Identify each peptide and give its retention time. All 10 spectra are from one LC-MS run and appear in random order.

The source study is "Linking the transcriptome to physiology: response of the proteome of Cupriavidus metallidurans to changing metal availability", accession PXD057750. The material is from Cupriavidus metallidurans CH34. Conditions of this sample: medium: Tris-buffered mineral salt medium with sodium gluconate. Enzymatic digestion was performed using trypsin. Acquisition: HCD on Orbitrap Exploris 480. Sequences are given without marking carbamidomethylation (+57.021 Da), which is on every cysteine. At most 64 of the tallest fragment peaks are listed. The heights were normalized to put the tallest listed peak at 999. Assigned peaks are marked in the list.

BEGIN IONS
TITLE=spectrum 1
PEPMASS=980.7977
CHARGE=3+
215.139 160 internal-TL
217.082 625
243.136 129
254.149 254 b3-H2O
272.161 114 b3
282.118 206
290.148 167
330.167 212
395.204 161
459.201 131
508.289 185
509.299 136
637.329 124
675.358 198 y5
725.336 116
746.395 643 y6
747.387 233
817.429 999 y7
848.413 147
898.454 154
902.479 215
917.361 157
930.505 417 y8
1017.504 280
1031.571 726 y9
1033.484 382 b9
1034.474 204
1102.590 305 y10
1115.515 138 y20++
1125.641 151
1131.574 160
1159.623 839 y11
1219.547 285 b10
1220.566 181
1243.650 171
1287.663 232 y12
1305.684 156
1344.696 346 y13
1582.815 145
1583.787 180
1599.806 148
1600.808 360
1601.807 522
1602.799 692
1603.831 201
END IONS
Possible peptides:
  LSAFYEHGQWM[Oxidation]TEGQGATLAANWLSR (confidence 99%)
Elution time: 115.9 minutes

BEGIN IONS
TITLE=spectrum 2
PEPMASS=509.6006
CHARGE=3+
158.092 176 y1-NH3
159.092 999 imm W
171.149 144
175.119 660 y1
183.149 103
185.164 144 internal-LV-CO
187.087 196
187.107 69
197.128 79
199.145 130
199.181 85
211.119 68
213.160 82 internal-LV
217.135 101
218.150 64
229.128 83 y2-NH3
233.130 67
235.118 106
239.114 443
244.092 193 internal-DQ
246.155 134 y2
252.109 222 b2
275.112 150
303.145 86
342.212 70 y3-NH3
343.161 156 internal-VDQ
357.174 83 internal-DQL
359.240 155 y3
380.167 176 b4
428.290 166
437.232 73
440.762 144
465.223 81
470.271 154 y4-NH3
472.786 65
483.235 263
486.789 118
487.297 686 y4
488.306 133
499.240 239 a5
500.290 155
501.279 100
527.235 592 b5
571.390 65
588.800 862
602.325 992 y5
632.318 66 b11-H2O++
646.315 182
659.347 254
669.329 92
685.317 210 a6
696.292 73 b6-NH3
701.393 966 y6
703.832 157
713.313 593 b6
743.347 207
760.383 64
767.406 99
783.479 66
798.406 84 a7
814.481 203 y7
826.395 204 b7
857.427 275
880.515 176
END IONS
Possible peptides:
  HNAGFWLVDQLAR (confidence 99%)
Elution time: 111.5 minutes

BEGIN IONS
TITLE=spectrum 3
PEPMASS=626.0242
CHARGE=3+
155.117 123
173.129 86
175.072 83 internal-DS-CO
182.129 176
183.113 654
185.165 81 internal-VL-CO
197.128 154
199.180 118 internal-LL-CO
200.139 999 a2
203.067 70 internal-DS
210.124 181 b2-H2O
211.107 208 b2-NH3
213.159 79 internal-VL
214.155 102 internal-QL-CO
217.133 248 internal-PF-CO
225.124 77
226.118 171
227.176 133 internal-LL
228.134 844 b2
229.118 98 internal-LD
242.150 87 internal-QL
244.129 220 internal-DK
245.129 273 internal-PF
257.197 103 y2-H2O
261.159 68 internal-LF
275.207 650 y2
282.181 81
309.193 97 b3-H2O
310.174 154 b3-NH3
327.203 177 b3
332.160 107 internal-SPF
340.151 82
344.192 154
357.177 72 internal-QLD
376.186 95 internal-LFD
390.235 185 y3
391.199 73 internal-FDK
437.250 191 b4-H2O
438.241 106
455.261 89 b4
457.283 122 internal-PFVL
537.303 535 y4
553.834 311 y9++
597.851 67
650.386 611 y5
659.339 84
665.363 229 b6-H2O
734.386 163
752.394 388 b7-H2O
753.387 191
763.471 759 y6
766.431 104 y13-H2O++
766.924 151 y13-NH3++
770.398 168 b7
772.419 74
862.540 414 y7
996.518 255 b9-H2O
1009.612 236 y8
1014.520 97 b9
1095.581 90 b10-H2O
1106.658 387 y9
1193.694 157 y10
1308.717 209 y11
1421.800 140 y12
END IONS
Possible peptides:
  QVVQLDSPFVLLFDKK (confidence 99%)
Elution time: 142.3 minutes

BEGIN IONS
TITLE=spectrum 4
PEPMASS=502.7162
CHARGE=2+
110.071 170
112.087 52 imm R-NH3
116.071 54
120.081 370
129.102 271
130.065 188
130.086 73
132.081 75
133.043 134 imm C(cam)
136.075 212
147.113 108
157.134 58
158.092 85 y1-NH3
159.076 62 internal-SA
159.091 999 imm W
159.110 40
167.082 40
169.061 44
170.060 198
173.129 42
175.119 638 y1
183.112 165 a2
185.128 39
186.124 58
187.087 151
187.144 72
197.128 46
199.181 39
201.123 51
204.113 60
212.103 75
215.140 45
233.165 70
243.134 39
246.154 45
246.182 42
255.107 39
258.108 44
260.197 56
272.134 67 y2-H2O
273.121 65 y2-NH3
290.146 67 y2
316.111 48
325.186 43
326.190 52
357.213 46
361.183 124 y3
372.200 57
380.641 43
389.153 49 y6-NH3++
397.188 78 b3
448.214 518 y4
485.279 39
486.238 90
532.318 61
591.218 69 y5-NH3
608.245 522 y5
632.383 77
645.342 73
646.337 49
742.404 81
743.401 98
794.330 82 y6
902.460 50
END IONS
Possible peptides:
  [Gln->pyro-Glu]-QVWCSADR (confidence 99%)
Elution time: 56.4 minutes

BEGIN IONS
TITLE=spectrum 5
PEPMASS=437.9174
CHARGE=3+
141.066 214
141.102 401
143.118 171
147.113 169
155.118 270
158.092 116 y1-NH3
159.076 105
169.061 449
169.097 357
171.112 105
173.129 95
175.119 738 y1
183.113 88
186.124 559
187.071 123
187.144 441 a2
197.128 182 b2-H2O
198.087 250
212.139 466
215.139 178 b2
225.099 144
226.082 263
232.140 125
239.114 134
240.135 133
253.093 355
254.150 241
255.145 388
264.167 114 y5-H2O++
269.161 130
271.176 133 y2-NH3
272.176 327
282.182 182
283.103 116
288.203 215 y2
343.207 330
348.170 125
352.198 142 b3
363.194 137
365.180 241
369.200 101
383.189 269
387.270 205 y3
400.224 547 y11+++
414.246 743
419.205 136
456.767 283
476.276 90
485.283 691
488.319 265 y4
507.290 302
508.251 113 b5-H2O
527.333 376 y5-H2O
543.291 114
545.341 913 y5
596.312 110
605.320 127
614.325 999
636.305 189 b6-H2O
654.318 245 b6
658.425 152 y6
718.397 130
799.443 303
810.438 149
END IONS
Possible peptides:
  LTHSSQIGTVLR (confidence 99%)
Elution time: 40.3 minutes

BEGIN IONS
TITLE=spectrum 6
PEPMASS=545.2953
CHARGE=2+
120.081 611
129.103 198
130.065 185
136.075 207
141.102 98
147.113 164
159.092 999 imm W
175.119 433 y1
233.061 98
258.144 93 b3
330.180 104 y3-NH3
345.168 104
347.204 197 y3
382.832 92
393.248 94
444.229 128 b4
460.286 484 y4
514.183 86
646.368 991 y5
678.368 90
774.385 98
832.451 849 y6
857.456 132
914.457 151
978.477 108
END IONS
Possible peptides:
  SGIWWLTAR (confidence 99%)
Elution time: 110.2 minutes

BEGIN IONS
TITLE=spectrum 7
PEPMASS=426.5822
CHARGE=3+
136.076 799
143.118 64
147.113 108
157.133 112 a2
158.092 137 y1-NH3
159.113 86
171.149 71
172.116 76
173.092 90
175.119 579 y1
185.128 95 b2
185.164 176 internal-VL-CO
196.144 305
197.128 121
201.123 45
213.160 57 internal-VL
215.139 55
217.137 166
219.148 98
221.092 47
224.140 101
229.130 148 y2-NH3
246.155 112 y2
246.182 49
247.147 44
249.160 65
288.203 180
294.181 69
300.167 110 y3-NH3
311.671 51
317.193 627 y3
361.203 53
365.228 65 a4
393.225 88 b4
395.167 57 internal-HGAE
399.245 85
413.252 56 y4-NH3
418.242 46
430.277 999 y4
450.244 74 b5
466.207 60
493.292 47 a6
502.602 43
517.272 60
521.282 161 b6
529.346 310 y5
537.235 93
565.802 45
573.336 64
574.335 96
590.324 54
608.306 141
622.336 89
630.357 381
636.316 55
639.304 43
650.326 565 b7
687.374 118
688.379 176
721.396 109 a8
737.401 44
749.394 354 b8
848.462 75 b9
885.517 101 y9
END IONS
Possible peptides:
  LAAHGAEVVLAAR (confidence 99%)
Elution time: 48.1 minutes

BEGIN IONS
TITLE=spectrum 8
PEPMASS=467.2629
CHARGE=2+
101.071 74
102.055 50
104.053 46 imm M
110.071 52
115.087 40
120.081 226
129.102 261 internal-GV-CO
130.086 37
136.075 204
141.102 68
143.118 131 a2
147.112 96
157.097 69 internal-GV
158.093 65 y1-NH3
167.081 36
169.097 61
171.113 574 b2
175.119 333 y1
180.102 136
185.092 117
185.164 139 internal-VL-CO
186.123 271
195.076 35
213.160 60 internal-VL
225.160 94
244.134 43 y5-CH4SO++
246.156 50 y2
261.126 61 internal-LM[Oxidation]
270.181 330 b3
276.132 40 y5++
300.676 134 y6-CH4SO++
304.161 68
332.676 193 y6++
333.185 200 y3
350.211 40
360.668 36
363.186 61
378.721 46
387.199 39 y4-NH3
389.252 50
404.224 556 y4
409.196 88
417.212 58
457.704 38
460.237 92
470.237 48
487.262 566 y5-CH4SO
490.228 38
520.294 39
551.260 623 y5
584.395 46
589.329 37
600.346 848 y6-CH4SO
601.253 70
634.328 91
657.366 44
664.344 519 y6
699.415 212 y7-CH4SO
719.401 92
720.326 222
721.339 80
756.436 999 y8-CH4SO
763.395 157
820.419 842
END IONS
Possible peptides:
  IGVLM[Oxidation]ASAR (confidence 99%)
Elution time: 40.5 minutes

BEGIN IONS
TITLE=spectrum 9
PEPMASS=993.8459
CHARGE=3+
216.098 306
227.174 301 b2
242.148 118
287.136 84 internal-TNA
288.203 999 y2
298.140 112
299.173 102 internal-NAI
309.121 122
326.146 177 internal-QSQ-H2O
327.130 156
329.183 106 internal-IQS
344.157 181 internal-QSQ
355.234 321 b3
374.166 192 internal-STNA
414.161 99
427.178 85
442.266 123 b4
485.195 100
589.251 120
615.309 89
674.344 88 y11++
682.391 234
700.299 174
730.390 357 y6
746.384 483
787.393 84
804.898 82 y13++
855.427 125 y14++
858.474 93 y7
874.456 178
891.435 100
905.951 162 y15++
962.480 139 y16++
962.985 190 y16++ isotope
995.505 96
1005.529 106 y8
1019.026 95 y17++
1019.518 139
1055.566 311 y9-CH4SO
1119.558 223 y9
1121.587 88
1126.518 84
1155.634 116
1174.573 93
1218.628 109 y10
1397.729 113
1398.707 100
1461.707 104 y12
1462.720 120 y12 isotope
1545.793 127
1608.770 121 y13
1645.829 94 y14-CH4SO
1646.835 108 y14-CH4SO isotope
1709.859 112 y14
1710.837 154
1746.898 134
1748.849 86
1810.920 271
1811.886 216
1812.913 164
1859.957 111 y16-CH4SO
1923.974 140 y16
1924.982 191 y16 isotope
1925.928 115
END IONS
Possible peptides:
  LIQSQSTNAILTTFNEVNM[Oxidation]KPVMDLR (confidence 90%)
  LIQSQSTNAILTTFNEVNMKPVM[Oxidation]DLR (confidence 10%)
Same sequence; the site is what is uncertain.
Elution time: 126.5 minutes

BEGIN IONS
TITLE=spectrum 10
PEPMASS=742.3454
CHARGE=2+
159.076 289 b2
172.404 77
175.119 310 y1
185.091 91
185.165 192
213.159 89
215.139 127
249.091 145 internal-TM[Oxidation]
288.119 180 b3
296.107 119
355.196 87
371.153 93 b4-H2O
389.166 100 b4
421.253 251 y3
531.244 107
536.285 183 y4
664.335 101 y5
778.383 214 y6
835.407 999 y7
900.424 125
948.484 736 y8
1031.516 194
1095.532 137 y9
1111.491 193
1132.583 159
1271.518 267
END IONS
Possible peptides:
  TGETM[Oxidation]LGNQDFVR (confidence 99%)
Elution time: 51.8 minutes